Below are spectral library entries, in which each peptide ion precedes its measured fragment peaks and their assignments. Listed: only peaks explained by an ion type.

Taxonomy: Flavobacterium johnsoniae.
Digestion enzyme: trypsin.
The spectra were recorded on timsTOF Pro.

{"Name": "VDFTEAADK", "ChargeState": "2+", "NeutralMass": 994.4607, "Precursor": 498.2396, "mass": [333.181,404.215,445.206,449.205,533.258,634.304,645.284,716.321,763.369,781.373,896.398], "height": [0.14,0.20,0.07,0.07,0.34,0.72,0.41,1.00,0.06,0.83,0.72], "annotation": ["y3","y4","b4-18","int FTEA","y5","y6","b6-18","b7-18","y7-18","y7","y8"]}
ID confidence: 0.99

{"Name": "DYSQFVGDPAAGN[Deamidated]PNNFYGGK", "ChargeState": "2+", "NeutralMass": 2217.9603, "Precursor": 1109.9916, "mass": [251.101,261.152,424.219,476.182,494.190,571.288,641.258,685.330,740.330,797.348,896.428,912.380,1011.457,1068.484,1139.530,1307.626,1323.571,1479.667,1578.738,1725.812,1853.825,2218.987], "height": [0.02,0.02,0.03,0.02,0.04,0.02,0.13,0.04,0.17,0.02,0.04,0.05,0.02,0.07,0.03,0.12,0.04,0.04,0.03,0.03,0.04,1.00], "annotation": ["a2","y3","y4","b4-18","b4","y5","b5","y6","b6","b7","y8","b8","y9","y10","y11","y13","b13","y15","y16","y17","y18","p"]}
ID confidence: 0.98